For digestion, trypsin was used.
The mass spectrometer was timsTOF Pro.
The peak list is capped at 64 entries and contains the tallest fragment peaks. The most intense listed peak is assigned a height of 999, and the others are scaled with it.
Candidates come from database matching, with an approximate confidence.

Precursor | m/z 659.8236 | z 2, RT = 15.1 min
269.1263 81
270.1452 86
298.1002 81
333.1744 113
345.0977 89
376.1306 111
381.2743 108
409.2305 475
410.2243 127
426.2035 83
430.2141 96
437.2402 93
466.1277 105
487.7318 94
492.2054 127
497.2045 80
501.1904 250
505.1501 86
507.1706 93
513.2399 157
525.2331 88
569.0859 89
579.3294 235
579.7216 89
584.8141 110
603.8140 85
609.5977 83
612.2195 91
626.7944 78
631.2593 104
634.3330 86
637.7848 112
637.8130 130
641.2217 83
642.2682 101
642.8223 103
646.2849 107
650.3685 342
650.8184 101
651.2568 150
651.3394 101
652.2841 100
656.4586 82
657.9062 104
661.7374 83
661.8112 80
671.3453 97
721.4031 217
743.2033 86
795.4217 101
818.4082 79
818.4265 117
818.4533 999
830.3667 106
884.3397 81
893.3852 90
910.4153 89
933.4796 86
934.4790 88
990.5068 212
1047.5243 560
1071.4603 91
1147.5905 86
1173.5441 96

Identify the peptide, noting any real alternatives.
DGVGGDPAAGLPHR
Estimated probability: 0.99
Could also be: -

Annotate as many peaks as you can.
| m/z | ion |
|---|---|
| 409.23 | y3 |
| 501.19 | b6 |
| 579.33 | y5 |
| 650.37 | y6 |
| 650.82 | precursor-H2O++ |
| 721.40 | y7 |
| 818.45 | y8 |
| 910.42 | b11 |
| 933.48 | y9 |
| 934.48 | y9 isotope |
| 990.51 | y10 |
| 1047.52 | y11 |

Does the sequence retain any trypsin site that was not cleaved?
Missed cleavages: none.